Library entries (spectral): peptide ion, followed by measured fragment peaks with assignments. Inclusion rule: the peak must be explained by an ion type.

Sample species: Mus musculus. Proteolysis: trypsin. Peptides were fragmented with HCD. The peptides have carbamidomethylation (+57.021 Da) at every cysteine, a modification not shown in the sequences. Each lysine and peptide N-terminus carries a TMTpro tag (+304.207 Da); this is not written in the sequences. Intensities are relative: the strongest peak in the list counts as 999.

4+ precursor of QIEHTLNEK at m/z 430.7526
221.103 <68> int HT-H2O
226.164 <99> y1++
239.114 <78> int HT
249.098 <70> int EH-H2O
267.109 <123> int EH
281.680 <154> y2-H2O++
305.214 <931> cleaved tag
406.733 <400> b4++
433.273 <504> b1+
448.252 <472> b5-H2O++
451.320 <999> y1+
457.257 <478> b5++
504.794 <142> b6-H2O++
513.800 <79> b6++
546.357 <126> b2+
561.816 <90> b7-H2O++
562.353 <91> y2-H2O+
570.820 <267> b7++
580.363 <163> y2+
626.337 <64> b8-H2O++
626.832 <84> b8-NH3++
635.341 <189> b8++
658.375 <58> b3-NH3+
675.400 <460> b3+
812.458 <65> b4+
Estimated confidence: 99%